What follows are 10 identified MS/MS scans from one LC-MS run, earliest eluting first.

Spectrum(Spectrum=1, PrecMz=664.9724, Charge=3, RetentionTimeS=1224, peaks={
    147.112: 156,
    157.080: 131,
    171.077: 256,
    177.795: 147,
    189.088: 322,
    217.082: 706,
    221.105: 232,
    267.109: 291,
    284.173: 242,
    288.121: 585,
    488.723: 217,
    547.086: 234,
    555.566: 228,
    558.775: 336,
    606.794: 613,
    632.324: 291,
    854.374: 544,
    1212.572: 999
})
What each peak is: 147.112 -> y1, 632.324 -> y5, 1212.572 -> y10, 606.794 -> y10++, 217.082 -> b2, 288.121 -> b3, 189.088 -> a2, 267.109 -> internal HE
Match: TDAVQHEPPQEEGHQYK (confidence 0.90)
Neutral mass: 1991.895 Da | Residues the ladder does not order: T1-D2, V4-E7, P8-E12, G13-Y16

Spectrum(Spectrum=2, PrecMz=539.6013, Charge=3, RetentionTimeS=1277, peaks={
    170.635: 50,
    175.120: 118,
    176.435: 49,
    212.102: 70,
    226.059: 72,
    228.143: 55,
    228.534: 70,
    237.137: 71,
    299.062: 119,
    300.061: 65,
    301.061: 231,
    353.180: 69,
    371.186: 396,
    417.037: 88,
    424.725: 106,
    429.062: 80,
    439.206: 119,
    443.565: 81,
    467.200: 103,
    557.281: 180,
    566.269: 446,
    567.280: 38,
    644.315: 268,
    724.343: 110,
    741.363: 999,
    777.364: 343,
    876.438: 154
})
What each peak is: 175.120 -> y1, 557.281 -> y5, 644.315 -> y6, 741.363 -> y7, 371.186 -> y7++, 467.200 -> b4, 566.269 -> b5, 777.364 -> b7, 876.438 -> b8, 439.206 -> y4-NH3, 724.343 -> y7-NH3, 212.102 -> internal PN, 237.137 -> internal HV
Match: TNNHVPNVPSTSHGR (confidence 0.99)
Neutral mass: 1615.782 Da | Residues the ladder does not order: T1-H4, P6-N7, T11-G14

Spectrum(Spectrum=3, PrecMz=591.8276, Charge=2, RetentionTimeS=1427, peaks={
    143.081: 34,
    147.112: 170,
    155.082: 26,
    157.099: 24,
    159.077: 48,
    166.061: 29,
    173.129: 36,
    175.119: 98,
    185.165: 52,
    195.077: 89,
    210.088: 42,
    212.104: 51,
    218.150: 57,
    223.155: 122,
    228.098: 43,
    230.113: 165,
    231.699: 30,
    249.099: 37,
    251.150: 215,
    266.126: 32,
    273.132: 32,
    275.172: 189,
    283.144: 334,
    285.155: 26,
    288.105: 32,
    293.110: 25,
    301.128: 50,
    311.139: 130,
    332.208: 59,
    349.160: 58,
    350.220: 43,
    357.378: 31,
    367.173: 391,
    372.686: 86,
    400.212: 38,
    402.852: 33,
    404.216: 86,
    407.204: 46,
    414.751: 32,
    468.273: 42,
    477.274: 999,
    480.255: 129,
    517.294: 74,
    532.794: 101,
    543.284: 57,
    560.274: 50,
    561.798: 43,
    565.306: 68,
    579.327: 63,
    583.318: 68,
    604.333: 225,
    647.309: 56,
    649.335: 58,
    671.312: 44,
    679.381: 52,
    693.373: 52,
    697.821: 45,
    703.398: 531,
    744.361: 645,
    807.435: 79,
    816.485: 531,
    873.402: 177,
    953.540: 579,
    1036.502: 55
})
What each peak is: 147.112 -> y1, 218.150 -> y2, 275.172 -> y3, 404.216 -> y4, 517.294 -> y5, 604.333 -> y6, 703.398 -> y7, 816.485 -> y8, 953.540 -> y9, 477.274 -> y9++, 230.113 -> b2, 367.173 -> b3, 480.255 -> b4, 579.327 -> b5, 468.273 -> y9-H2O++, 532.794 -> y10-NH3++, 212.104 -> b2-H2O, 349.160 -> b3-H2O, 649.335 -> b6-NH3, 583.318 -> p-NH3++, 223.155 -> internal HL-CO, 251.150 -> internal HL, 266.126 -> internal QH, 350.220 -> internal HLV
Match: TQHLVSLEGAK (confidence 0.99)
Neutral mass: 1181.641 Da | Residues the ladder does not order: T1-Q2

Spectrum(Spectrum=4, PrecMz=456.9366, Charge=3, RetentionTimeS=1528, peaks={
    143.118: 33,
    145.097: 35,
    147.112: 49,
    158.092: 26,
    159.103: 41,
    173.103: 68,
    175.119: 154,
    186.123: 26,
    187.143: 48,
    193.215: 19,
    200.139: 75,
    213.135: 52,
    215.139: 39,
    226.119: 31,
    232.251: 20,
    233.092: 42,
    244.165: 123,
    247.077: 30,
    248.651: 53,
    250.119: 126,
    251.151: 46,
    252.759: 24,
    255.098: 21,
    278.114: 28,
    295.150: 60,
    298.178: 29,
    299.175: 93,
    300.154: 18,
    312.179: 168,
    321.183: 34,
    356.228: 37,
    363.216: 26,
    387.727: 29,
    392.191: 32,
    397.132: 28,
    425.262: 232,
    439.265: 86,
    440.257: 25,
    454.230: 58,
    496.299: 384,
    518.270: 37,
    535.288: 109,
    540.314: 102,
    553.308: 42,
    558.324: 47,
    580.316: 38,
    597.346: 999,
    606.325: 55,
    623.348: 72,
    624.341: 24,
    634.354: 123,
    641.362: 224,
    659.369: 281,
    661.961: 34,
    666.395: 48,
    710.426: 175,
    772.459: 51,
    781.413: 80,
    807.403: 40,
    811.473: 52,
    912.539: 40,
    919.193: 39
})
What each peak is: 175.119 -> y1, 312.179 -> y2, 425.262 -> y3, 213.135 -> y3++, 496.299 -> y4, 248.651 -> y4++, 597.346 -> y5, 299.175 -> y5++, 710.426 -> y6, 811.473 -> y7, 912.539 -> y8, 356.228 -> b3, 558.324 -> b5, 659.369 -> b6, 772.459 -> b7, 158.092 -> y1-NH3, 295.150 -> y2-NH3, 580.316 -> y5-NH3, 226.119 -> b2-NH3, 439.265 -> b4-H2O, 440.257 -> b4-NH3, 540.314 -> b5-H2O, 641.362 -> b6-H2O, 321.183 -> b6-H2O++, 187.143 -> internal IT-CO, 215.139 -> internal IT, 251.151 -> internal LH
Match: KNITTTITALHR (confidence 0.99)
Neutral mass: 1367.788 Da | Residues the ladder does not order: K1-I3

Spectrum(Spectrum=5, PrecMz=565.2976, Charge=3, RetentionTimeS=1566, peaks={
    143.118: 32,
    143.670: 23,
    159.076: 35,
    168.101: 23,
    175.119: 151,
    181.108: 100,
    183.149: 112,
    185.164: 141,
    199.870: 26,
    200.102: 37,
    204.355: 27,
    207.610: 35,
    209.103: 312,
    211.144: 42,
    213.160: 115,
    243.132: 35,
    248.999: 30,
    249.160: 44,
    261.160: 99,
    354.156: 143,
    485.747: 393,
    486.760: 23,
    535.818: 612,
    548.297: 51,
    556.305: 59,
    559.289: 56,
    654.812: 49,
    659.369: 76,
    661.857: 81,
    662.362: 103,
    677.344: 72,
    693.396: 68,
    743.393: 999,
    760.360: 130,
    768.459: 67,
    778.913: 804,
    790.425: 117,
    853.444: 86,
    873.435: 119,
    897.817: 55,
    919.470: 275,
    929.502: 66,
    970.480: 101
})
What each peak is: 175.119 -> y1, 535.818 -> y9++, 661.857 -> y11++, 743.393 -> y12++, 778.913 -> y13++, 209.103 -> b2, 354.156 -> b3-H2O, 181.108 -> a2, 559.289 -> p-H2O+++, 185.164 -> internal VL-CO, 213.160 -> internal VL, 243.132 -> internal LE, 662.362 -> y11++ M+1
Match: HAYHDGRLEEVVLR (confidence 0.90)
Neutral mass: 1692.871 Da | Residues the ladder does not order: H4-D5, G6-L13

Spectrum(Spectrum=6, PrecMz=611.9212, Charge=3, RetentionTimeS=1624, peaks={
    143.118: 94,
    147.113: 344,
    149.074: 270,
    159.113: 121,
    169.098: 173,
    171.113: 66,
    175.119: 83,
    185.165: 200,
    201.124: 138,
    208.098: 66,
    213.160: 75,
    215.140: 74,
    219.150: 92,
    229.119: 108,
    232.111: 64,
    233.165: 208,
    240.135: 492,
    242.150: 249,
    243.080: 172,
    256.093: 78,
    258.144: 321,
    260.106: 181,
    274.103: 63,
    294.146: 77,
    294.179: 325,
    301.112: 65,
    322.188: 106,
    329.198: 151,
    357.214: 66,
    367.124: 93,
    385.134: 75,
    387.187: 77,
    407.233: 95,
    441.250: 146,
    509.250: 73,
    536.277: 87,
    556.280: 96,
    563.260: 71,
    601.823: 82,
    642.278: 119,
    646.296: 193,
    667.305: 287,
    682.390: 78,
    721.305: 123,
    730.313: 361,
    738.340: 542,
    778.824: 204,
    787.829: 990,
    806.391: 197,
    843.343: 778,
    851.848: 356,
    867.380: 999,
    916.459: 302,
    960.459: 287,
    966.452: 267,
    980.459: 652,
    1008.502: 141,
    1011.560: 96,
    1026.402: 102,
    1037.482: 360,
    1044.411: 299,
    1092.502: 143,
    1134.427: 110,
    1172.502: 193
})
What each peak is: 147.113 -> y1, 294.179 -> y2, 441.250 -> y3, 556.280 -> y4, 1044.411 -> y8, 1172.502 -> y9, 730.313 -> y12++, 787.829 -> y13++, 851.848 -> y14++, 260.106 -> b2, 1026.402 -> y8-H2O, 642.278 -> y10-H2O++, 721.305 -> y12-H2O++, 778.824 -> y13-H2O++, 843.343 -> y14-NH3++, 243.080 -> b2-NH3, 232.111 -> a2, 256.093 -> internal DGT-H2O, 274.103 -> internal DGT, 301.112 -> internal QDG, 387.187 -> internal EKE
Match: MQDGTEKEEDDDFFK (confidence 0.99)
Neutral mass: 1832.742 Da | Residues the ladder does not order: G4-E6, E8-D11
Likely co-fragmented peptide: VSAVEASEEFR, 2+, precursor 612.30. Ions: 175.119 -> y1, 258.144 -> b3, 322.188 -> y2, 357.214 -> b4, 667.305 -> y5, 738.340 -> y6, 867.380 -> y7, 966.452 -> y8, 1037.482 -> y9

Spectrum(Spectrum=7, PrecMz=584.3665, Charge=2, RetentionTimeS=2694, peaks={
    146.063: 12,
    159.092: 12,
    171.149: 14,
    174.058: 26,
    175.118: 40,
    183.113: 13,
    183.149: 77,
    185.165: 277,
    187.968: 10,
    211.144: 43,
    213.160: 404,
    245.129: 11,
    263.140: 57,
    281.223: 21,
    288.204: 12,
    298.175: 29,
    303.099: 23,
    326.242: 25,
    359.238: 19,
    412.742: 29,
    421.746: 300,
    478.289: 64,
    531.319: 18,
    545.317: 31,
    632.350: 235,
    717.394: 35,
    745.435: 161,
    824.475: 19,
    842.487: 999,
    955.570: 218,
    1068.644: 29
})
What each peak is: 175.118 -> y1, 288.204 -> y2, 359.238 -> y3, 545.317 -> y4, 632.350 -> y5, 745.435 -> y6, 842.487 -> y7, 421.746 -> y7++, 955.570 -> y8, 478.289 -> y8++, 1068.644 -> y9, 213.160 -> b2, 326.242 -> b3, 824.475 -> y7-H2O, 412.742 -> y7-H2O++, 185.165 -> a2, 183.149 -> internal LP-CO, 211.144 -> internal LP, 298.175 -> internal PLS, 159.092 -> imm. W
Match: VLLPLSWAIR (confidence 0.99)
Neutral mass: 1166.718 Da | Residues the ladder does not order: none

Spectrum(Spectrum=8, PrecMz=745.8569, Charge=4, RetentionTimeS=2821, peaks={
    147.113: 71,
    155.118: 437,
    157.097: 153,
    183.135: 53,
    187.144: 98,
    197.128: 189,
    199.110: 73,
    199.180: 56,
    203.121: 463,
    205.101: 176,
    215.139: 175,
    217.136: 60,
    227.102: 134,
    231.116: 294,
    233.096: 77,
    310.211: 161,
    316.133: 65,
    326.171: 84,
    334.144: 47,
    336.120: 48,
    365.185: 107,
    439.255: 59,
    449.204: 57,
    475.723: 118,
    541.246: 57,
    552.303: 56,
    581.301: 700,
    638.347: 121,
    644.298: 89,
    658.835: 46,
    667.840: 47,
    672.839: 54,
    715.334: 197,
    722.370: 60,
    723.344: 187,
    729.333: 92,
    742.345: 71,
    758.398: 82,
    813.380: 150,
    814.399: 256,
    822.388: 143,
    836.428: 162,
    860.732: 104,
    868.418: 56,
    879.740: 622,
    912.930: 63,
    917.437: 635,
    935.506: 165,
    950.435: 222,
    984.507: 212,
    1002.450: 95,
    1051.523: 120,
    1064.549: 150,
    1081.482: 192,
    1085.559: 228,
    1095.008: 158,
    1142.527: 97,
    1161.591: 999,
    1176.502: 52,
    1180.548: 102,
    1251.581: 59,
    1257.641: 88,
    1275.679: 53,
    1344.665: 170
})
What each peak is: 147.113 -> y1, 365.185 -> y3, 742.345 -> y6, 813.380 -> y7, 950.435 -> y8, 475.723 -> y8++, 1081.482 -> y9, 541.246 -> y9++, 1180.548 -> y10, 1251.581 -> y11, 1095.008 -> y19++, 822.388 -> y21+++, 860.732 -> y22+++, 879.740 -> y23+++, 917.437 -> y24+++, 231.116 -> b2, 723.344 -> b19+++, 203.121 -> a2, 336.120 -> internal GDY, 449.204 -> internal IGDY
Match: VMIGDYLGQHEEFPLAVMHAYVDSMK (confidence 0.99)
Neutral mass: 2979.398 Da | Residues the ladder does not order: V1-M2, Y6-L7, G8-L15, Y21-D23, S24-M25

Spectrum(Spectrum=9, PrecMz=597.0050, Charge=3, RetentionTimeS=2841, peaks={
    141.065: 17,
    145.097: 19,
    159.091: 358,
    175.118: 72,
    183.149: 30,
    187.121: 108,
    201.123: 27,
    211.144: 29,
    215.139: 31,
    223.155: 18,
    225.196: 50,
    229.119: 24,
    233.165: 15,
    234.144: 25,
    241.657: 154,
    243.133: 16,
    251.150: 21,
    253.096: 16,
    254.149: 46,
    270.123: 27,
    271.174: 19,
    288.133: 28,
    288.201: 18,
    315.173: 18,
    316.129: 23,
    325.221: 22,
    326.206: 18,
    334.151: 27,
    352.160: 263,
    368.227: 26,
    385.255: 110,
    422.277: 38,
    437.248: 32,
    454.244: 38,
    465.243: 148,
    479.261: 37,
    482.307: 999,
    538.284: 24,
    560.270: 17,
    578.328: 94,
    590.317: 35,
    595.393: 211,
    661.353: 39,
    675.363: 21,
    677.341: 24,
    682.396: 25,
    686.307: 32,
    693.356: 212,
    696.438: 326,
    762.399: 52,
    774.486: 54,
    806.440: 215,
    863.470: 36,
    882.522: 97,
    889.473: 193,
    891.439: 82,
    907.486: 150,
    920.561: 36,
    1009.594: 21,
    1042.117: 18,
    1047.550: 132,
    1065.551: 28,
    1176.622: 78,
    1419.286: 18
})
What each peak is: 175.118 -> y1, 288.201 -> y2, 385.255 -> y3, 482.307 -> y4, 241.657 -> y4++, 595.393 -> y5, 696.438 -> y6, 882.522 -> y7, 352.160 -> b3, 465.243 -> b4, 578.328 -> b5, 693.356 -> b6, 806.440 -> b7, 907.486 -> b8, 454.244 -> b8++, 271.174 -> y2-NH3, 368.227 -> y3-NH3, 334.151 -> b3-H2O, 889.473 -> b8-H2O, 538.284 -> b9-H2O++, 437.248 -> a4, 183.149 -> internal LP-CO, 201.123 -> internal LD-CO, 211.144 -> internal LP, 215.139 -> internal LT, 223.155 -> internal HI-CO, 229.119 -> internal LD, 251.150 -> internal HI, 270.123 -> internal TW-H2O, 288.133 -> internal TW, 479.261 -> internal HILD, 159.091 -> imm. W
Match: DVHILDLTWTLPPLR (confidence 0.99)
Neutral mass: 1787.993 Da | Residues the ladder does not order: D1-H3

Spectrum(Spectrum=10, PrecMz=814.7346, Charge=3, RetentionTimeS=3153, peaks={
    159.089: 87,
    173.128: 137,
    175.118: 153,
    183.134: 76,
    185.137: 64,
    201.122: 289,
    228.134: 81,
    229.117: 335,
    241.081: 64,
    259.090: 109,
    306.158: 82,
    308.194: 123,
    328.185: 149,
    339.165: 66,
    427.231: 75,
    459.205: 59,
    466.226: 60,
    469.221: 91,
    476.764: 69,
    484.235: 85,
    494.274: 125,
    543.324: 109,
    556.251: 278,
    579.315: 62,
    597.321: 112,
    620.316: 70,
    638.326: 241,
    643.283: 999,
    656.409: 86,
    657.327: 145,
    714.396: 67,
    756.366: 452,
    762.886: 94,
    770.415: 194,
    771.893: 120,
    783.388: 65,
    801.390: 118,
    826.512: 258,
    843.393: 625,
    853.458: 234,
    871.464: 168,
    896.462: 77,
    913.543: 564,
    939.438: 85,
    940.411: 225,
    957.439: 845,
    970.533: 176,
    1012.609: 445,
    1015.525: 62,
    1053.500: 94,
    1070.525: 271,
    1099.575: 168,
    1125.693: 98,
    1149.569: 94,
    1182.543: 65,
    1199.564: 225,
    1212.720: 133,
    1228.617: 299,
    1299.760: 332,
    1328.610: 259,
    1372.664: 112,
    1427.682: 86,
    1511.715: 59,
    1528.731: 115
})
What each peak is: 175.118 -> y1, 306.158 -> y2, 469.221 -> y3, 556.251 -> y4, 643.283 -> y5, 756.366 -> y6, 843.393 -> y7, 957.439 -> y8, 1070.525 -> y9, 1199.564 -> y10, 1328.610 -> y11, 1427.682 -> y12, 1528.731 -> y13, 1149.569 -> y19++, 339.165 -> b4, 638.326 -> b6, 801.390 -> b7, 1015.525 -> b9, 1372.664 -> b12, 939.438 -> y8-H2O, 940.411 -> y8-NH3, 1053.500 -> y9-NH3, 1182.543 -> y10-NH3, 1511.715 -> y13-NH3, 620.316 -> b6-H2O, 783.388 -> b7-H2O, 896.462 -> b8-H2O, 173.128 -> internal TV-CO, 201.122 -> internal TV, 228.134 -> internal LN, 229.117 -> internal VE, 241.081 -> internal EE-H2O, 259.090 -> internal EE, 308.194 -> internal PPL, 459.205 -> internal TVEE, 494.274 -> internal PPLW, 770.415 -> internal PPLWYI, 159.089 -> imm. W
Match: GSPPLWYITVEELNSLSSYMR (confidence 0.99)
Neutral mass: 2441.182 Da | Residues the ladder does not order: G1-S2, L5-W6

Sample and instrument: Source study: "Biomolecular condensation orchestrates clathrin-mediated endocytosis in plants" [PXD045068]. This one is from Arabidopsis thaliana. The study asks how the disordered TPLATE complex subunits AtEH1 and AtEH2 drive biomolecular condensation during clathrin-mediated endocytosis in plants. Proximity labelling with AtEH1 fused to TurboID in Arabidopsis cell suspension cultures identified proximal proteins, compared against a large set of TurboID experiments with unrelated baits. PSB-D Arabidopsis cell suspension cultures expressing AtEH1-linker-TurboID; biotinylated proteins streptavidin-enriched and digested; LC-MS/MS on Q Exactive; Mascot search; enrichment scored against unrelated-bait TurboID datasets. Sample details: strain: PSB-D; material: cell suspension culture. Peptides were generated by digestion with trypsin. Source instrument: Q Exactive.